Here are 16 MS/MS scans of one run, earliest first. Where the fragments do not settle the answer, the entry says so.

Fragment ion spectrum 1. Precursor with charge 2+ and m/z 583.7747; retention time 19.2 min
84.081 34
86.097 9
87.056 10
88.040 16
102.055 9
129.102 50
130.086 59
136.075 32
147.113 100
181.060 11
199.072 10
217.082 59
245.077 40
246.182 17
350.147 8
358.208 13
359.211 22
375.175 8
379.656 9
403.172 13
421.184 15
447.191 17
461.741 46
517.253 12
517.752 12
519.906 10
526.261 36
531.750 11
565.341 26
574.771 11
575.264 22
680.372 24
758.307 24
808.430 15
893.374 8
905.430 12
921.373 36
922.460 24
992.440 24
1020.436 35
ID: DENQDRYVK (confident)
Peaks accounted for:
84.081 34 immonium K-NH3
86.097 9 unassigned
87.056 10 immonium N
88.040 16 a1
102.055 9 immonium E
129.102 50 y1-H2O
130.086 59 y1-NH3
136.075 32 immonium Y
147.113 100 y1
181.060 11 unassigned
199.072 10 unassigned
217.082 59 a2
245.077 40 b2
246.182 17 y2
350.147 8 unassigned
358.208 13 unassigned
359.211 22 unassigned
375.175 8 unassigned
379.656 9 b6++
403.172 13 unassigned
421.184 15 unassigned
447.191 17 unassigned
461.741 46 y7++
517.253 12 y8-H2O++
517.752 12 y8-NH3++
519.906 10 unassigned
526.261 36 y8++
531.750 11 unassigned
565.341 26 y4
574.771 11 precursor-H2O++
575.264 22 precursor-NH3++
680.372 24 y5
758.307 24 b6
808.430 15 y6
893.374 8 a7
905.430 12 unassigned
921.373 36 b7
922.460 24 unassigned
992.440 24 a8
1020.436 35 b8

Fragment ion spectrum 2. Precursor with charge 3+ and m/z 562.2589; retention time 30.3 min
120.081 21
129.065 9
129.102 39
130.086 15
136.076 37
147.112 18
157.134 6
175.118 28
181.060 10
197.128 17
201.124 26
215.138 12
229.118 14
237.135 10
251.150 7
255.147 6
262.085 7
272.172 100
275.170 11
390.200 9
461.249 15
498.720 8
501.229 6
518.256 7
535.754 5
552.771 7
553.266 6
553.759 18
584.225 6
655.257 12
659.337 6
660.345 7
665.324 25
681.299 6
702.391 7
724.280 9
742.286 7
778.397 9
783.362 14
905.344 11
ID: C(pam)HGSQASYLFQQDK at M+2 (confident)
Peaks accounted for:
120.081 21 immonium F
129.065 9 unassigned
129.102 39 y1-H2O
130.086 15 y1-NH3
136.076 37 immonium Y
147.112 18 y1
157.134 6 unassigned
175.118 28 unassigned
181.060 10 unassigned
197.128 17 unassigned
201.124 26 unassigned
215.138 12 unassigned
229.118 14 unassigned
237.135 10 unassigned
251.150 7 unassigned
255.147 6 unassigned
262.085 7 unassigned
272.172 100 unassigned
275.170 11 unassigned
390.200 9 y3
461.249 15 unassigned
498.720 8 unassigned
501.229 6 y4-NH3
518.256 7 y4
535.754 5 unassigned
552.771 7 unassigned
553.266 6 unassigned
553.759 18 unassigned
584.225 6 b5
655.257 12 b6
659.337 6 unassigned
660.345 7 unassigned
665.324 25 y5
681.299 6 unassigned
702.391 7 unassigned
724.280 9 b7-H2O
742.286 7 b7
778.397 9 y6
783.362 14 unassigned
905.344 11 b8

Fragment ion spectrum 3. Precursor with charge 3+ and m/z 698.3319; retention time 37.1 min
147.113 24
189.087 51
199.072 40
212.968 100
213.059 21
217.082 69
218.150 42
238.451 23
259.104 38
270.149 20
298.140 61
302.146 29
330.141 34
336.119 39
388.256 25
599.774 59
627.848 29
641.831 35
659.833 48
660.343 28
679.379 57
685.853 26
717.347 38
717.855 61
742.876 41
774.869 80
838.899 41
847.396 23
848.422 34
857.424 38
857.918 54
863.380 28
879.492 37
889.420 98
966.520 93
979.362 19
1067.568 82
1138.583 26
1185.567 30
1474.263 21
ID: DTVTQDN(deam)GIRPSSLDQM(ox)AK (likely) / DTVTQDNGIRPSSLDQ(deam)M(ox)AK (unlikely)
The site of the modification is ambiguous.
Peaks accounted for (best match):
147.113 24 y1
189.087 51 a2
199.072 40 b2-H2O
212.968 100 unassigned
213.059 21 unassigned
217.082 69 b2
218.150 42 y2
238.451 23 unassigned
259.104 38 unassigned
270.149 20 unassigned
298.140 61 b3-H2O
302.146 29 unassigned
330.141 34 unassigned
336.119 39 unassigned
388.256 25 unassigned
599.774 59 unassigned
627.848 29 unassigned
641.831 35 unassigned
659.833 48 unassigned
660.343 28 unassigned
679.379 57 unassigned
685.853 26 unassigned
717.347 38 unassigned
717.855 61 unassigned
742.876 41 unassigned
774.869 80 y14++
838.899 41 y15++
847.396 23 unassigned
848.422 34 unassigned
857.424 38 y16-CH4SO++
857.918 54 y16-CH4SO++ isotope
863.380 28 unassigned
879.492 37 unassigned
889.420 98 y16++
966.520 93 unassigned
979.362 19 unassigned
1067.568 82 unassigned
1138.583 26 unassigned
1185.567 30 unassigned
1474.263 21 unassigned

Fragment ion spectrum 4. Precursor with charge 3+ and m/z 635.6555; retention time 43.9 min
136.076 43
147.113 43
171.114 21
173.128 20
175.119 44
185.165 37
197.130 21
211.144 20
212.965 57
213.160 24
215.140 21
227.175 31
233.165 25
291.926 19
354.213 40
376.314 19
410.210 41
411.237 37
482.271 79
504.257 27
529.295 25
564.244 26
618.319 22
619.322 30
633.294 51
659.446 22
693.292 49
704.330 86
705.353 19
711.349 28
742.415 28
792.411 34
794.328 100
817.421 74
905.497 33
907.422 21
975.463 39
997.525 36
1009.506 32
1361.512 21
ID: LGINKTDPSALTEEEMR at M+1 (probable)
Peaks accounted for:
136.076 43 unassigned
147.113 43 unassigned
171.114 21 b2
173.128 20 unassigned
175.119 44 y1
185.165 37 unassigned
197.130 21 unassigned
211.144 20 unassigned
212.965 57 unassigned
213.160 24 unassigned
215.140 21 unassigned
227.175 31 unassigned
233.165 25 unassigned
291.926 19 unassigned
354.213 40 unassigned
376.314 19 unassigned
410.210 41 unassigned
411.237 37 b8-H2O++
482.271 79 unassigned
504.257 27 unassigned
529.295 25 unassigned
564.244 26 y4
618.319 22 unassigned
619.322 30 unassigned
633.294 51 unassigned
659.446 22 unassigned
693.292 49 y5
704.330 86 unassigned
705.353 19 unassigned
711.349 28 unassigned
742.415 28 b7
792.411 34 unassigned
794.328 100 y6
817.421 74 unassigned
905.497 33 unassigned
907.422 21 y7
975.463 39 unassigned
997.525 36 b10
1009.506 32 unassigned
1361.512 21 unassigned

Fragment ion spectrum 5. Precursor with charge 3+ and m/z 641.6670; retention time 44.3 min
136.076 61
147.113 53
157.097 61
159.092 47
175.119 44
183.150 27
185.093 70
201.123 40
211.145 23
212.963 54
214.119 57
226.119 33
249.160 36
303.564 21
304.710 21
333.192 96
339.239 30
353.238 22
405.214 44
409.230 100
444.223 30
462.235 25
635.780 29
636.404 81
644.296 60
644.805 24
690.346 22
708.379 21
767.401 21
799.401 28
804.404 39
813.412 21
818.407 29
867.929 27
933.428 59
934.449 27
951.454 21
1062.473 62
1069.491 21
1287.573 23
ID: SPLKPLPQEDQQ(deam)VEWK (probable) / SPLKPLPQEDQ(deam)QVEWK (unlikely)
The site of the modification is ambiguous.
Peaks accounted for (best match):
136.076 61 unassigned
147.113 53 y1
157.097 61 a2
159.092 47 immonium W
175.119 44 unassigned
183.150 27 int. PL-CO
185.093 70 b2
201.123 40 unassigned
211.145 23 int. PL
212.963 54 unassigned
214.119 57 unassigned
226.119 33 int. PQ
249.160 36 unassigned
303.564 21 unassigned
304.710 21 unassigned
333.192 96 y2
339.239 30 int. PLK
353.238 22 unassigned
405.214 44 unassigned
409.230 100 unassigned
444.223 30 y3-H2O
462.235 25 y3
635.780 29 y10-NH3++
636.404 81 b6
644.296 60 y10++
644.805 24 unassigned
690.346 22 y5
708.379 21 unassigned
767.401 21 unassigned
799.401 28 unassigned
804.404 39 y13-H2O++
813.412 21 y13++
818.407 29 y6
867.929 27 unassigned
933.428 59 y7
934.449 27 unassigned
951.454 21 unassigned
1062.473 62 y8
1069.491 21 unassigned
1287.573 23 y10

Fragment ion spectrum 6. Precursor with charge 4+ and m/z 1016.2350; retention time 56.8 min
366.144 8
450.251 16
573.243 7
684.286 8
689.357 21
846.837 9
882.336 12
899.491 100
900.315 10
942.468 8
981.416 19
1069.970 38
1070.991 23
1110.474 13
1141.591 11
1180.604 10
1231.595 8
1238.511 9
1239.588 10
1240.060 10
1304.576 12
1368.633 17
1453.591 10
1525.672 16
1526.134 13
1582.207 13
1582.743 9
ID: HLEEEEDVEQEESQ(deam)ASLRPLEEQGQELPLSAQQQK (possible) / HLEEEEDVEQEESQASLRPLEEQ(deam)GQELPLSAQQQK (unlikely) / HLEEEEDVEQEESQASLRPLEEQGQ(deam)ELPLSAQQQK (unlikely) / HLEEEEDVEQEESQASLRPLEEQGQELPLSAQQQK at M+1 (unlikely)
Peaks accounted for (best match):
366.144 8 unassigned
450.251 16 y8++
573.243 7 unassigned
684.286 8 b11++
689.357 21 y6
846.837 9 unassigned
882.336 12 b7
899.491 100 y8
900.315 10 unassigned
942.468 8 unassigned
981.416 19 b8
1069.970 38 unassigned
1070.991 23 unassigned
1110.474 13 b9
1141.591 11 unassigned
1180.604 10 unassigned
1231.595 8 unassigned
1238.511 9 b10
1239.588 10 unassigned
1240.060 10 b21++
1304.576 12 b22++
1368.633 17 b23++
1453.591 10 unassigned
1525.672 16 b26++
1526.134 13 unassigned
1582.207 13 b27++
1582.743 9 unassigned

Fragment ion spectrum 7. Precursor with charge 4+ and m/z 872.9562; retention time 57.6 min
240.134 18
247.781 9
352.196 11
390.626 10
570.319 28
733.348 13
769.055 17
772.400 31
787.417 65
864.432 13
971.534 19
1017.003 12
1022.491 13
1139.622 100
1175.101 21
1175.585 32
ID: STQGAEEALKAHEEQLKEAQAVPAALPELEATK at M+1 (possible)
Peaks accounted for:
240.134 18 int. PAA
247.781 9 unassigned
352.196 11 unassigned
390.626 10 unassigned
570.319 28 y11++
733.348 13 unassigned
769.055 17 unassigned
772.400 31 unassigned
787.417 65 y7
864.432 13 unassigned
971.534 19 y9
1017.003 12 b19-H2O++
1022.491 13 unassigned
1139.622 100 y11
1175.101 21 b22++
1175.585 32 unassigned

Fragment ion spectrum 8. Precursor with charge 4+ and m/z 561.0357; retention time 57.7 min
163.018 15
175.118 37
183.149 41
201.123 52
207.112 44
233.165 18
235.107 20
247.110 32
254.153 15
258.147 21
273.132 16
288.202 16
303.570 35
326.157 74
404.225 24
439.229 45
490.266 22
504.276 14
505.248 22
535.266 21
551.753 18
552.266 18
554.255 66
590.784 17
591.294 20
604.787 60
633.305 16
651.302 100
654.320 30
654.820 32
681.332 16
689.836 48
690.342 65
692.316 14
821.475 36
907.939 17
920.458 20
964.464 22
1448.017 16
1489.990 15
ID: DLDGQKEWVHVAPLPDTYR at M+2 (probable)
Peaks accounted for:
163.018 15 unassigned
175.118 37 y1
183.149 41 unassigned
201.123 52 a2
207.112 44 unassigned
233.165 18 unassigned
235.107 20 unassigned
247.110 32 unassigned
254.153 15 unassigned
258.147 21 unassigned
273.132 16 unassigned
288.202 16 unassigned
303.570 35 unassigned
326.157 74 y5++
404.225 24 unassigned
439.229 45 y3
490.266 22 unassigned
504.276 14 unassigned
505.248 22 unassigned
535.266 21 unassigned
551.753 18 unassigned
552.266 18 unassigned
554.255 66 y4
590.784 17 unassigned
591.294 20 unassigned
604.787 60 b10++
633.305 16 unassigned
651.302 100 y5
654.320 30 b11++
654.820 32 b11++ isotope
681.332 16 b12-NH3++
689.836 48 b12++
690.342 65 b12++ isotope
692.316 14 unassigned
821.475 36 unassigned
907.939 17 unassigned
920.458 20 unassigned
964.464 22 unassigned
1448.017 16 unassigned
1489.990 15 unassigned

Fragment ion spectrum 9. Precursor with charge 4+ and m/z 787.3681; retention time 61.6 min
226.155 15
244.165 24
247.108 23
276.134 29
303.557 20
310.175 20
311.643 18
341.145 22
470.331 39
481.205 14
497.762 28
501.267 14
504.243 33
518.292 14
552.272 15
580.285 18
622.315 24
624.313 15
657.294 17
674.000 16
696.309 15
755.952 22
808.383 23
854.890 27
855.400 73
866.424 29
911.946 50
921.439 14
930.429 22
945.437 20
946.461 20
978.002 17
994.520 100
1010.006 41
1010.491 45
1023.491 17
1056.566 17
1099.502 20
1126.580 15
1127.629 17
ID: NPESPPPPDPAWEEQQ(deam)TSVLHLSGDNFR at M+1 (unlikely) / NPESPPPPDPAWEEQ(deam)QTSVLHLSGDNFR at M+1 (unlikely) / NPESPPPPDPAWEEQQTSVLHLSGDNFR at M+2 (unlikely)
The extra dalton could be deamidation or an isotope peak.
Peaks accounted for (best match):
226.155 15 unassigned
244.165 24 unassigned
247.108 23 unassigned
276.134 29 y4++
303.557 20 unassigned
310.175 20 unassigned
311.643 18 unassigned
341.145 22 b3
470.331 39 unassigned
481.205 14 unassigned
497.762 28 unassigned
501.267 14 unassigned
504.243 33 unassigned
518.292 14 unassigned
552.272 15 unassigned
580.285 18 unassigned
622.315 24 unassigned
624.313 15 unassigned
657.294 17 unassigned
674.000 16 unassigned
696.309 15 unassigned
755.952 22 unassigned
808.383 23 y7
854.890 27 unassigned
855.400 73 unassigned
866.424 29 y15++
911.946 50 unassigned
921.439 14 unassigned
930.429 22 unassigned
945.437 20 y8
946.461 20 unassigned
978.002 17 unassigned
994.520 100 unassigned
1010.006 41 unassigned
1010.491 45 unassigned
1023.491 17 unassigned
1056.566 17 unassigned
1099.502 20 b11
1126.580 15 unassigned
1127.629 17 unassigned

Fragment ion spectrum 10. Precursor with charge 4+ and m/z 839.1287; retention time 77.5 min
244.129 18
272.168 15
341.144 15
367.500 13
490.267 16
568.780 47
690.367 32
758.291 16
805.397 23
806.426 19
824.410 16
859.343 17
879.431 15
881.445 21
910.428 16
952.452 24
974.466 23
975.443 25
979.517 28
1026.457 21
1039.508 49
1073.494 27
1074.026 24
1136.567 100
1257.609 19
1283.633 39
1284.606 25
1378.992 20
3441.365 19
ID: GM(ox)HEMGVTPDQETYVN(deam)YVFPSFDSIESVR at M+2 (unlikely) / GMHEM(ox)GVTPDQETYVNYVFPSFDSIESVR at M+3 (unlikely) / GM(ox)HEMGVTPDQETYVNYVFPSFDSIESVR at M+3 (unlikely) / GM(ox)HEMGVTPDQ(deam)ETYVNYVFPSFDSIESVR at M+2 (unlikely)
Peaks accounted for (best match):
244.129 18 unassigned
272.168 15 unassigned
341.144 15 int. PDQ
367.500 13 unassigned
490.267 16 y4
568.780 47 y10++
690.367 32 y6
758.291 16 b7
805.397 23 y7
806.426 19 unassigned
824.410 16 unassigned
859.343 17 b8
879.431 15 unassigned
881.445 21 unassigned
910.428 16 unassigned
952.452 24 unassigned
974.466 23 unassigned
975.443 25 unassigned
979.517 28 unassigned
1026.457 21 unassigned
1039.508 49 y9
1073.494 27 unassigned
1074.026 24 unassigned
1136.567 100 y10
1257.609 19 unassigned
1283.633 39 y11
1284.606 25 unassigned
1378.992 20 unassigned
3441.365 19 unassigned

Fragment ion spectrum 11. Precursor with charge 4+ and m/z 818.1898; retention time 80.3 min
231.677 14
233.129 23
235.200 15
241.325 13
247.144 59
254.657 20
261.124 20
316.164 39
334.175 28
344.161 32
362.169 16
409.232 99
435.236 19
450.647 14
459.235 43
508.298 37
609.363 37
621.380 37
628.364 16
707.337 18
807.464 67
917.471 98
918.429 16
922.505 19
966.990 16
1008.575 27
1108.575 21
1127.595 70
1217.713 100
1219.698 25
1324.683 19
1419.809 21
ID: VFSFPAPSHVVTATFPYTTPLSIWLVPHR at M+2 (probable)
Peaks accounted for:
231.677 14 unassigned
233.129 23 int. PY-CO
235.200 15 unassigned
241.325 13 unassigned
247.144 59 b2
254.657 20 y4++
261.124 20 int. PY
316.164 39 b3-H2O
334.175 28 b3
344.161 32 int. PYT-H2O
362.169 16 int. PYT
409.232 99 y3
435.236 19 unassigned
450.647 14 unassigned
459.235 43 unassigned
508.298 37 y4
609.363 37 y10++
621.380 37 y5
628.364 16 unassigned
707.337 18 unassigned
807.464 67 y6
917.471 98 unassigned
918.429 16 unassigned
922.505 19 unassigned
966.990 16 unassigned
1008.575 27 unassigned
1108.575 21 unassigned
1127.595 70 unassigned
1217.713 100 y10
1219.698 25 unassigned
1324.683 19 unassigned
1419.809 21 y12

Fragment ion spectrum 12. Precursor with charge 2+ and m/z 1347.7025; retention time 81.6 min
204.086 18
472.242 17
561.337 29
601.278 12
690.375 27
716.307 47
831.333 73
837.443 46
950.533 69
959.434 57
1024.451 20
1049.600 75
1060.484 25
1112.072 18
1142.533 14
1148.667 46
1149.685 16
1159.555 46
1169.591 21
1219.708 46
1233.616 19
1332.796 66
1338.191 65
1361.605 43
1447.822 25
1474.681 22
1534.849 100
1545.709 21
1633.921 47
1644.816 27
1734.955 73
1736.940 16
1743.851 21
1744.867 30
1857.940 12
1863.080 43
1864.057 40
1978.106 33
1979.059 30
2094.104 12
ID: VKEDEDDKTVSDLAVVLFETATLR at M+1 (confident)
Peaks accounted for:
204.086 18 unassigned
472.242 17 b4
561.337 29 y5
601.278 12 b5
690.375 27 y6
716.307 47 b6
831.333 73 b7
837.443 46 y7
950.533 69 y8
959.434 57 b8
1024.451 20 unassigned
1049.600 75 y9
1060.484 25 b9
1112.072 18 unassigned
1142.533 14 b10-NH3
1148.667 46 y10
1149.685 16 unassigned
1159.555 46 b10
1169.591 21 unassigned
1219.708 46 y11
1233.616 19 y22++
1332.796 66 y12
1338.191 65 precursor-H2O++
1361.605 43 b12
1447.822 25 y13
1474.681 22 b13
1534.849 100 y14
1545.709 21 b14
1633.921 47 y15
1644.816 27 b15
1734.955 73 y16
1736.940 16 unassigned
1743.851 21 b16
1744.867 30 b16 isotope
1857.940 12 unassigned
1863.080 43 y17
1864.057 40 unassigned
1978.106 33 y18
1979.059 30 unassigned
2094.104 12 unassigned

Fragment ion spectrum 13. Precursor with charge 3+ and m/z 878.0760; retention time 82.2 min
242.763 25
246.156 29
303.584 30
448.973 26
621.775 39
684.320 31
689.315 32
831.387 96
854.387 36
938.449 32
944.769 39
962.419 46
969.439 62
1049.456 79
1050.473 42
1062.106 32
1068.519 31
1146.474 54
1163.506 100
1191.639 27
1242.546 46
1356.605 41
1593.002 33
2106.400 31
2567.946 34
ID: ASDPDEAKLAEDILNSMFEASYSK at M+1 (probable)
Peaks accounted for:
242.763 25 unassigned
246.156 29 unassigned
303.584 30 unassigned
448.973 26 unassigned
621.775 39 b12++
684.320 31 y6
689.315 32 unassigned
831.387 96 y7
854.387 36 unassigned
938.449 32 unassigned
944.769 39 unassigned
962.419 46 y8
969.439 62 unassigned
1049.456 79 y9
1050.473 42 unassigned
1062.106 32 unassigned
1068.519 31 unassigned
1146.474 54 y10-NH3
1163.506 100 y10
1191.639 27 unassigned
1242.546 46 b12
1356.605 41 unassigned
1593.002 33 unassigned
2106.400 31 unassigned
2567.946 34 unassigned

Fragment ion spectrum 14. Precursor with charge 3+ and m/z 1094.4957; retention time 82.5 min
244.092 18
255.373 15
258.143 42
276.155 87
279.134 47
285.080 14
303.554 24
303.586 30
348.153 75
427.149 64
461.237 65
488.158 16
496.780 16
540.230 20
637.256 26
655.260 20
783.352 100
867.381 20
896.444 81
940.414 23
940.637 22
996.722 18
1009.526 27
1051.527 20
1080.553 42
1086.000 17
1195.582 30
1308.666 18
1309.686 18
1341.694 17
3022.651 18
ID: AFELYDQDGNGYIDENELDALLKDLC(triox)EK (possible)
Peaks accounted for:
244.092 18 int. DQ
255.373 15 unassigned
258.143 42 y2-H2O
276.155 87 y2
279.134 47 unassigned
285.080 14 unassigned
303.554 24 unassigned
303.586 30 unassigned
348.153 75 b3
427.149 64 y3
461.237 65 b4
488.158 16 int. DENE
496.780 16 unassigned
540.230 20 y4
637.256 26 y5-H2O
655.260 20 y5
783.352 100 y6
867.381 20 b7
896.444 81 y7
940.414 23 unassigned
940.637 22 unassigned
996.722 18 unassigned
1009.526 27 y8
1051.527 20 unassigned
1080.553 42 y9
1086.000 17 unassigned
1195.582 30 y10
1308.666 18 y11
1309.686 18 unassigned
1341.694 17 unassigned
3022.651 18 unassigned

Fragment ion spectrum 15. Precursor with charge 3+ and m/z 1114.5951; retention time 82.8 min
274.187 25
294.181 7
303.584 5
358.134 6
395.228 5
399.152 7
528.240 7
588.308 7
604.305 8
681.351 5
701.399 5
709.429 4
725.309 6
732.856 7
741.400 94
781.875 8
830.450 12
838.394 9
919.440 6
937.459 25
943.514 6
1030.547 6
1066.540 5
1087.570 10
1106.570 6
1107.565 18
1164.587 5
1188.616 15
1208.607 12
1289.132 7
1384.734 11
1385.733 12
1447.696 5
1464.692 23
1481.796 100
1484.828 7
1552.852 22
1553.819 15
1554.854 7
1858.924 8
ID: DGPEPTQLVGLGADNPLLAPPVTGAELLSQDVR at M+2 (probable)
Peaks accounted for:
274.187 25 y2
294.181 7 int. PPV
303.584 5 unassigned
358.134 6 int. GADN
395.228 5 int. PPVT
399.152 7 b4
528.240 7 unassigned
588.308 7 unassigned
604.305 8 y5
681.351 5 unassigned
701.399 5 unassigned
709.429 4 unassigned
725.309 6 b7
732.856 7 unassigned
741.400 94 y14++
781.875 8 unassigned
830.450 12 unassigned
838.394 9 b8
919.440 6 b9-H2O
937.459 25 b9
943.514 6 unassigned
1030.547 6 y9
1066.540 5 unassigned
1087.570 10 y10
1106.570 6 unassigned
1107.565 18 b11
1164.587 5 b12
1188.616 15 y11
1208.607 12 unassigned
1289.132 7 unassigned
1384.734 11 y13
1385.733 12 y13 isotope
1447.696 5 unassigned
1464.692 23 b15
1481.796 100 y14
1484.828 7 unassigned
1552.852 22 unassigned
1553.819 15 unassigned
1554.854 7 unassigned
1858.924 8 unassigned

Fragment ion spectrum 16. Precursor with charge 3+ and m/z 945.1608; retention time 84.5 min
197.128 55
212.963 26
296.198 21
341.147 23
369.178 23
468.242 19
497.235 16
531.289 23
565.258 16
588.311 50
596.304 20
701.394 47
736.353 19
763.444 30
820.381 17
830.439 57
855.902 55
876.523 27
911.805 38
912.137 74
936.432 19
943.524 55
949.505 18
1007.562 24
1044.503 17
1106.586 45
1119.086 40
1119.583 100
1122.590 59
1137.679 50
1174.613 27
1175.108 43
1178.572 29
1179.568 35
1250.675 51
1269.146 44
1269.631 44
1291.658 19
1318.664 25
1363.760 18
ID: VPVGDQPQDIEYQIKDMILQFISR at M+1 (confident)
Peaks accounted for:
197.128 55 b2
212.963 26 unassigned
296.198 21 b3
341.147 23 unassigned
369.178 23 int. PVGD
468.242 19 b5
497.235 16 int. PVGDQ
531.289 23 unassigned
565.258 16 unassigned
588.311 50 unassigned
596.304 20 b6
701.394 47 unassigned
736.353 19 unassigned
763.444 30 y6
820.381 17 unassigned
830.439 57 unassigned
855.902 55 unassigned
876.523 27 y7
911.805 38 unassigned
912.137 74 unassigned
936.432 19 b9
943.524 55 unassigned
949.505 18 unassigned
1007.562 24 y8
1044.503 17 unassigned
1106.586 45 unassigned
1119.086 40 y18++
1119.583 100 y18++ isotope
1122.590 59 y9
1137.679 50 unassigned
1174.613 27 y19-NH3++
1175.108 43 y19-NH3++ isotope
1178.572 29 b11
1179.568 35 b11 isotope
1250.675 51 y10
1269.146 44 y21++
1269.631 44 unassigned
1291.658 19 unassigned
1318.664 25 y22++
1363.760 18 y11

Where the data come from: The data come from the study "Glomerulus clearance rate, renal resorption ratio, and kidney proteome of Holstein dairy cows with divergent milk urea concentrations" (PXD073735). Species: Bos taurus. Experimental condition: strain: German Holstein; material: kidney cortex and medulla; medium: total mixed ration, 15% crude protein. Protease for the digest: trypsin. What were the spectra measured on? Q Exactive HF.